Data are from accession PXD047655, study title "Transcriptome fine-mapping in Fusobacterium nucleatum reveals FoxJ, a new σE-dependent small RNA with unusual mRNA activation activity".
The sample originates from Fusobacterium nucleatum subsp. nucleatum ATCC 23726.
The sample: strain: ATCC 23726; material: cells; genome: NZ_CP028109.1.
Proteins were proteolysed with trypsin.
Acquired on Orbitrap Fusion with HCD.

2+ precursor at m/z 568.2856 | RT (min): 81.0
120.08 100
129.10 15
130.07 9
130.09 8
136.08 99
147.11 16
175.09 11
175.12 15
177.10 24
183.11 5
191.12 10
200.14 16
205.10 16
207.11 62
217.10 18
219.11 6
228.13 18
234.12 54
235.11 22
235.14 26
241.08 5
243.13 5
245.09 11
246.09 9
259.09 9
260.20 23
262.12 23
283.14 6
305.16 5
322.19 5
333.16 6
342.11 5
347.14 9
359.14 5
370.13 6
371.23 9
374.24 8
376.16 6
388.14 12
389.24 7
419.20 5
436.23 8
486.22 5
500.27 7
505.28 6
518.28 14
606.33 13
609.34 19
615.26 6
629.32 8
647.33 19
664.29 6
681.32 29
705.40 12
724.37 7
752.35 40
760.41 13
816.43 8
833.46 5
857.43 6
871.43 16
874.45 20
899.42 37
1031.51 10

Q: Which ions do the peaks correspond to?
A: 120.08 imm(F), 234.12 a2, 262.12 b2, 260.20 y2, 874.45 y7, 647.33 y5, 147.11 y1, 129.10 y1-18, 518.28 y4, 760.41 y6, 388.14 int(EEE), 245.09 b2-17, 371.23 y3-18, 629.32 y5-18, 130.09 y1-17, 389.24 y3, 500.27 y4-18, 376.16 b3, 370.13 int(EEE-18), 857.43 y7-17, 359.14 b3-17, 486.22 int(NIEE)

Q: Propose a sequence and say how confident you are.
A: NFNIEEELK
Confidence: very high, 99%
Apparently also in the isolation window: AYFANMNFR (2+, m/z 567.26): 175.12 y1, 235.11 b2, 322.19 y2, 436.23 y3, 681.32 y5, 752.35 y6, 899.42 y7